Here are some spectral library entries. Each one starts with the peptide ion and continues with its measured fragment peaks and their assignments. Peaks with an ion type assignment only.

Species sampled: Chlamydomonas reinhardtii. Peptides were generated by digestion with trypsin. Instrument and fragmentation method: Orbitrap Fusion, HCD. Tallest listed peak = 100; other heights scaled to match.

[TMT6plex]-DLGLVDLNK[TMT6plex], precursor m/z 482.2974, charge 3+
201.1236(16) = int(DL-CO) / 215.1028(9) = int(VD) / 228.1340(1) = int(LN) / 229.1180(3) = int(DL)
230.1703(17) = cleaved tag / 302.2053(1) = y3^2 / 345.1988(6) = b1 / 376.2759(32) = y1
430.2917(2) = a2 / 458.2819(7) = b2 / 473.2915(12) = y2-NH3 / 487.3125(1) = a3
490.3192(78) = y2 / 515.3032(62) = b3 / 586.3787(3) = y3-NH3 / 600.3934(25) = a4
603.4035(21) = y3 / 628.3875(100) = b4 / 699.4601(3) = a5 / 700.4167(3) = y4-H2O
701.4047(6) = y4-NH3 / 718.4301(35) = y4 / 727.4567(15) = b5 / 817.5022(2) = y5
842.4835(71) = b6 / 955.5710(1) = b7
ID confidence: very high, 99%

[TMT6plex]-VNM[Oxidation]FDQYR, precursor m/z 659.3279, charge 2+
136.0759(2) = immonium Y / 158.0926(1) = y1-NH3 / 175.1192(4) = y1 / 230.1706(5) = cleaved tag
301.2439(3) = a1 / 321.1557(2) = y2-NH3 / 329.2388(3) = b1 / 415.2869(3) = a2
443.2822(2) = b2 / 466.2416(12) = y3 / 526.3207(1) = b3-CH4SO / 590.3188(1) = b3
627.3287(100) = precursor-CH4SO^2 / 650.3190(1) = precursor-H2O^2 / 673.3875(2) = b4-CH4SO / 728.3380(1) = y5
788.4160(11) = b5-CH4SO / 811.3729(1) = y6-CH4SO / 852.4148(3) = b5 / 916.4752(3) = b6-CH4SO
925.4165(5) = y7-CH4SO / 980.4702(1) = b6
ID confidence: very high, 99%

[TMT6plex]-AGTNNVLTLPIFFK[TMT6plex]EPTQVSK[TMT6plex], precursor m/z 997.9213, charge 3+
230.1707(65) = cleaved tag / 301.2079(15) = b1 / 376.2787(17) = y1 / 459.2831(16) = b3
463.3089(26) = y2 / 687.3661(41) = b5 / 761.4603(19) = y9^2 / 786.4284(47) = b6
834.9979(17) = y10^2 / 835.4954(20) = y10^2 iso1 / 888.5395(100) = y6 / 899.5142(23) = b7
940.0599(59) = y12^2 / 982.5634(21) = b8-H2O / 988.0983(19) = b14^2 / 988.6016(42) = b14^2 iso1
991.5914(12) = int(PIFFK[TMT6plex]E) / 992.2532(59) = precursor-NH3^3 / 1000.5666(22) = b8 / 1017.5872(36) = y7
1038.6052(26) = y14-NH3^2 / 1047.1294(25) = y14^2 / 1052.6227(56) = b15^2 / 1095.6332(21) = b9-H2O
1113.6566(54) = b9 / 1210.7200(27) = b10 / 1374.8542(14) = y8
ID confidence: very high, 99%